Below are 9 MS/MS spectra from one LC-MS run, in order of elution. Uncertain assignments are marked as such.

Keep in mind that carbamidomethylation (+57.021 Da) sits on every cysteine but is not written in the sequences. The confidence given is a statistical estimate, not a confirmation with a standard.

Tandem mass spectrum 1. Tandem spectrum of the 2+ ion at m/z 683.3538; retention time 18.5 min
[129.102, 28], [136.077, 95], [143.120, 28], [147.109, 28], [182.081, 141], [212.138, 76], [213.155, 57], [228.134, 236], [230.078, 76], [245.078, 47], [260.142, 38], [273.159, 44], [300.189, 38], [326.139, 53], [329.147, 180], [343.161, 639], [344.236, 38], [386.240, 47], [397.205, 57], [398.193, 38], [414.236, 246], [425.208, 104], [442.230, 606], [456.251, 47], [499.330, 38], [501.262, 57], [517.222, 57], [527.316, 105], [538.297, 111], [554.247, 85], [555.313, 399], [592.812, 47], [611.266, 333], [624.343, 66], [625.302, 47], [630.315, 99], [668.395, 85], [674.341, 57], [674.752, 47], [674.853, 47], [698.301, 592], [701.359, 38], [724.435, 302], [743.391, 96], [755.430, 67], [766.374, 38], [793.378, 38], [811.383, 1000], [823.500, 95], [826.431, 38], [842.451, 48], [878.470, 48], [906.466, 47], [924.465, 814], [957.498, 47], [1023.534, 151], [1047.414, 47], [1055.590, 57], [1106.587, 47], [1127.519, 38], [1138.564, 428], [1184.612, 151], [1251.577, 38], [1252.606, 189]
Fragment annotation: y1 = 182.081, y4 = 554.247, y5 = 611.266, y6 = 698.301, y7 = 811.383, y8 = 924.465, y9 = 1023.534, y10 = 1138.564, y11 = 1252.606, b2 = 228.134, b3 = 343.161, b4 = 442.230, b5 = 555.313, b6 = 668.395, b7 = 755.430, b11 = 1184.612, b11 2+ = 592.812, y7-H2O = 793.378, a4 = 414.236, a5 = 527.316, precursor-H2O 2+ = 674.341, int(ND) = 230.078, int(DE) = 245.078, int(NDV) = 329.147, int(ISGK) = 386.240, Imm-Y = 136.077
Suggested sequence: INDVIISGKDEY
Estimated probability: 0.90
Alternatives: none found
Observed mass: 1364.693 Da | Order not fixed by the main ion series: K9-E11

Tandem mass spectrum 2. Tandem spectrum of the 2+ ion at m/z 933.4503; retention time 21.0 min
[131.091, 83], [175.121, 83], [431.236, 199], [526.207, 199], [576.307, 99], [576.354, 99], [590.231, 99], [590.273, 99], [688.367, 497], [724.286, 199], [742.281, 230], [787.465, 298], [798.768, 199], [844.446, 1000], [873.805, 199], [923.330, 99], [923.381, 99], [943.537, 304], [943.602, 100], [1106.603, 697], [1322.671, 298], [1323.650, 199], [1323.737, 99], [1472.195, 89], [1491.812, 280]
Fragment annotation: y1 = 175.121, y5 = 431.236, y8 = 688.367, y11 = 943.537, y12 = 1106.603, y14 = 1322.671, b8 = 923.381, b5-H2O = 526.207, b7-H2O = 742.281
Suggested sequence: EVEDASEYVGVGSIAAGGR
Estimated probability: 0.90
Alternatives: none found
Observed mass: 1864.886 Da | Order not fixed by the main ion series: E1-A5, S6-E7, V9-V11, G12-I14, A15-G18

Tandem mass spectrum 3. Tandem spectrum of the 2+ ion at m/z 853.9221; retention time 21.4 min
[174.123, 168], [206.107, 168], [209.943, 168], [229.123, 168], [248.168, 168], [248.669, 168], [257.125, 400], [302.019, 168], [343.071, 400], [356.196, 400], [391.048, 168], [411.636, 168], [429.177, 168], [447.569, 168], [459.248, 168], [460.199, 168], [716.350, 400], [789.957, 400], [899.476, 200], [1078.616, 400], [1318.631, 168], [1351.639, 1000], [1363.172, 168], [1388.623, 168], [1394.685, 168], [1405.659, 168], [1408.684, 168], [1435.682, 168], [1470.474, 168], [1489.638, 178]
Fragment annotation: y4 = 459.248, y11 = 1351.639, b3 = 257.125, b4 = 356.196
Suggested sequence: AANVPLNEYEFPTNK
Estimated probability: 0.60
Alternatives: other (prob. 0.40)
Observed mass: 1705.830 Da

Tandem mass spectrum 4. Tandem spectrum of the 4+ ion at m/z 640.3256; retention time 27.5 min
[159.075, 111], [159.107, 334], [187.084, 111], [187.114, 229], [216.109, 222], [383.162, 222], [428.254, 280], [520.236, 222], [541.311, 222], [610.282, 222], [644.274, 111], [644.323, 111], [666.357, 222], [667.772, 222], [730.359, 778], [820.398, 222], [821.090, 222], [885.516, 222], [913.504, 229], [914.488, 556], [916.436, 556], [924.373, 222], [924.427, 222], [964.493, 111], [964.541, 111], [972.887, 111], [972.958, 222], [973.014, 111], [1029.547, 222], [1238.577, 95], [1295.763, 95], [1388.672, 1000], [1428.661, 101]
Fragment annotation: y12 = 1388.672, y13 2+ = 730.359, y16 2+ = 916.436, y17 2+ = 972.958, y22 3+ = 820.398, b9 = 913.504, int(DAKL) = 428.254
Suggested sequence: VSDAKLLGEWAGLCQLDREGNAR
Estimated probability: 0.90
Alternatives: none found
Observed mass: 2557.273 Da | Order not fixed by the main ion series: S2-L6, G8-E9, G12-R23

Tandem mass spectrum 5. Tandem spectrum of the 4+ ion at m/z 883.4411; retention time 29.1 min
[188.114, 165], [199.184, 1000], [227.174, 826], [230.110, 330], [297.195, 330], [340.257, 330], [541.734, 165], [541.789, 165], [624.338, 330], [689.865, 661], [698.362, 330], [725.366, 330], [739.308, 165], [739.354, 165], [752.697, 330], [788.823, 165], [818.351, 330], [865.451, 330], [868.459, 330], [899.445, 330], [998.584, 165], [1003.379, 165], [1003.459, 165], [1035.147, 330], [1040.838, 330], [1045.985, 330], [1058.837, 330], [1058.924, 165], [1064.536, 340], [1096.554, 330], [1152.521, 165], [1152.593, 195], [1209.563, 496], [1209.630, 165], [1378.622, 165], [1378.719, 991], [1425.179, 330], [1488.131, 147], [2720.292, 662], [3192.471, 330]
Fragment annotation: y9 = 1096.554, y10 = 1209.630, y20 2+ = 1209.563, y23 = 2720.292, y27 3+ = 1040.838, b2 = 227.174, b3 = 340.257, y12-NH3 2+ = 725.366, y19-NH3 2+ = 1152.521, a2 = 199.184
Suggested sequence: IIIAGTLETNSPDDEYGFKQEIFCKAENSIK
Estimated probability: 0.60
Alternatives: other (prob. 0.40)
Observed mass: 3529.735 Da

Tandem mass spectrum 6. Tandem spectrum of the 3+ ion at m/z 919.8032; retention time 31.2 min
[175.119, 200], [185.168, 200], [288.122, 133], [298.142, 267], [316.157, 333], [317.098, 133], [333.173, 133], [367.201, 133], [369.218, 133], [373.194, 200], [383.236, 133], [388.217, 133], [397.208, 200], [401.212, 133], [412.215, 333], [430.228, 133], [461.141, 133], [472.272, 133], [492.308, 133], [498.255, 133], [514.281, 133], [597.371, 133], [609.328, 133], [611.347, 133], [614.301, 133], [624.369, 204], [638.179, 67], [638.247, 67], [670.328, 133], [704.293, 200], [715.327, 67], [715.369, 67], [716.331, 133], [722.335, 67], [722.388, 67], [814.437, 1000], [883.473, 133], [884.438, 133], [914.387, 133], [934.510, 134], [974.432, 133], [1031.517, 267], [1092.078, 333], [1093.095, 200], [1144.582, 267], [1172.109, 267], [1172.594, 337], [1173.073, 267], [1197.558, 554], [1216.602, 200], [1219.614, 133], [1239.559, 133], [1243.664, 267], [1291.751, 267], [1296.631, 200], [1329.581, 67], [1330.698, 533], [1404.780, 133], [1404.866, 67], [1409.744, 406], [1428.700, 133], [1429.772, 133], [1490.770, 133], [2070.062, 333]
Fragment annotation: y1 = 175.119, y5 = 609.328, y12 = 1291.751, y16 2+ = 934.510, y18 = 2070.062, y19 2+ = 1092.078, y20 2+ = 1172.109, b3-H2O = 298.142, b4-H2O = 397.208, b6-H2O = 670.328
Suggested sequence: VDTVCISDNYWLGTSKPVLTYGLR
Estimated probability: 0.90
Alternatives: none found
Observed mass: 2756.388 Da | Order not fixed by the main ion series: V1-V4, S7-D8, N9-L12, G13-L19, T20-L23
Probable second peptide in the scan: VLPTVSVLFSGEIDHVK (2+), giving y9 = 1031.517, y11 = 1243.664, y12 = 1330.698, y13 = 1429.772

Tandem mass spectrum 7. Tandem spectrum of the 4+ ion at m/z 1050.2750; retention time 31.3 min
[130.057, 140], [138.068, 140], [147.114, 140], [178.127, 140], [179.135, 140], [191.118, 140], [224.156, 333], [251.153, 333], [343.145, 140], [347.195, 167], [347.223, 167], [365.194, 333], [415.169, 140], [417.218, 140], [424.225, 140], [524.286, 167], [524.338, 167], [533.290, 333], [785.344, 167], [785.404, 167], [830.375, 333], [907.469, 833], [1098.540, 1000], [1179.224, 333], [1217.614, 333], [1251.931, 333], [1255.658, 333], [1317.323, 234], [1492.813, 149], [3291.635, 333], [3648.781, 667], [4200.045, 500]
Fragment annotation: y1 = 147.114, y9 2+ = 524.286, y28 = 3291.635, b2 = 251.153, b3 = 365.194, b9 = 907.469, b5-H2O = 533.290
Suggested sequence: HINSVLAGDPHIGDRLPFDTETFQVFDECRDGLVLSK
Estimated probability: 0.60
Alternatives: other (prob. 0.40)
Observed mass: 4197.071 Da

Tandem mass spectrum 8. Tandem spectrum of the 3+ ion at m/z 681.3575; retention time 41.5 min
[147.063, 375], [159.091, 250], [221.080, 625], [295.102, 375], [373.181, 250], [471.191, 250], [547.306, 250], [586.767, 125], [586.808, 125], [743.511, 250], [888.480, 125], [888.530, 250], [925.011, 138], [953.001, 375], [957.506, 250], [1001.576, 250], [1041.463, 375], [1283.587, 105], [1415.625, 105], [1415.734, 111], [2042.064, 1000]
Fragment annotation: y8 = 1001.576, y16 2+ = 953.001, b4 = 471.191, b9 = 1041.463, precursor = 2042.064, Imm-W = 159.091
Suggested sequence: HGFEGVLDWLKNWALTR
Estimated probability: 0.40
Alternatives: other (prob. 0.60)
Observed mass: 2041.051 Da

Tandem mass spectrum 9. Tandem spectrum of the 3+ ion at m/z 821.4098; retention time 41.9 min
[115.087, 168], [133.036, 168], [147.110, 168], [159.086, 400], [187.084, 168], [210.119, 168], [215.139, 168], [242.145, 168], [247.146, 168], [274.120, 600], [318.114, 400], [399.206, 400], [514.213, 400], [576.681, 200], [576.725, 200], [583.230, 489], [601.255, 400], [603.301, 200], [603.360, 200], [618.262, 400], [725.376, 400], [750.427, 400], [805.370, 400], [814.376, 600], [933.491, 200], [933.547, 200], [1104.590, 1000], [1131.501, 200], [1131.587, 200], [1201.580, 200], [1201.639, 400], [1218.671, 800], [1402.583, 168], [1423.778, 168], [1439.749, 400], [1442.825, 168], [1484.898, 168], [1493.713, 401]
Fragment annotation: y10 = 1104.590, y11 = 1218.671, b2 = 274.120, b5 = 618.262, b7 = 814.376, b10 = 1131.501, y11-NH3 = 1201.639, int(MAD) = 318.114, int(PVMA) = 399.206
Suggested sequence: LCQESPVMADLNGGLQFLDNLK
Estimated probability: 0.75
Alternatives: other (prob. 0.25)
Observed mass: 2461.208 Da

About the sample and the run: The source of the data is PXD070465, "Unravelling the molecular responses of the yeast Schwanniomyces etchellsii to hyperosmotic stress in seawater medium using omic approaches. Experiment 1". Schwanniomyces etchellsii was grown in freshwater-based (YPD) or seawater-based (SW-YPD) medium and sampled at different growth stages. Proteomes were compared to find molecular features behind its halotolerance. Conditions of this sample: organism: Schwanniomyces etchellsii; strain: CECT 11406; material: yeast cells. enzyme=trypsin. Tandem mass spectra were obtained on TripleTOF 6600+.